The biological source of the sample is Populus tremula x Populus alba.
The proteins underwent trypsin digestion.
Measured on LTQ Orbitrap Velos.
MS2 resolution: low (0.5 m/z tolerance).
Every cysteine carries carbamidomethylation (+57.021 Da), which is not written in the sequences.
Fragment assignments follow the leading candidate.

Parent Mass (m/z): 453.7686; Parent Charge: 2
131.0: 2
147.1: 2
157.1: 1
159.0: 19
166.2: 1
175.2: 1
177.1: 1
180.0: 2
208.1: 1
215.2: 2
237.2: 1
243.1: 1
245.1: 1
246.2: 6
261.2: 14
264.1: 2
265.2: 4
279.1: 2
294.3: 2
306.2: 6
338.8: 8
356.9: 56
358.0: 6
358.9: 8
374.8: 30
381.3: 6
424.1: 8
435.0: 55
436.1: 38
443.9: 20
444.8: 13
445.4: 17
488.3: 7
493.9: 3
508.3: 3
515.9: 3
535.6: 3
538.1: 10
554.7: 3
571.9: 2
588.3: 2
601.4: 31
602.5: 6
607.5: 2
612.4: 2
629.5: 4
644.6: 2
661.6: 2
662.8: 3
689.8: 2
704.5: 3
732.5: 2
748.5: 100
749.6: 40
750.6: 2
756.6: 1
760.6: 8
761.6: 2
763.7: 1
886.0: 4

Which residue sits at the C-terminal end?
That is lysine (K).

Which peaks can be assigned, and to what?
131.0 is a(2) | 147.1 is y(1) | 159.0 is b(2) | 246.2 is y(2) | 306.2 is b(3) | 374.8 is y(6)²⁺ | 488.3 is y(4) | 601.4 is y(5) | 602.5 is y(5) isotope | 748.5 is y(6) | 749.6 is y(6) isotope | 760.6 is b(7) | 761.6 is b(7) isotope

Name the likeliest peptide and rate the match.
SAFLEIVK
Confidence: firm
Other contenders: none

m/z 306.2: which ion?
Ion b(3) is the peak at m/z 306.2: the first 3 residues (SAF), charge 1+.

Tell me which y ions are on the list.
y1, y2, y4, y5 and y6.

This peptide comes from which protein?
Uncharacterized protein (POPTR_014G112266v4, A0ACC0RYI9, Populus trichocarpa), residues 671 to 678 (shared; other genes: 2).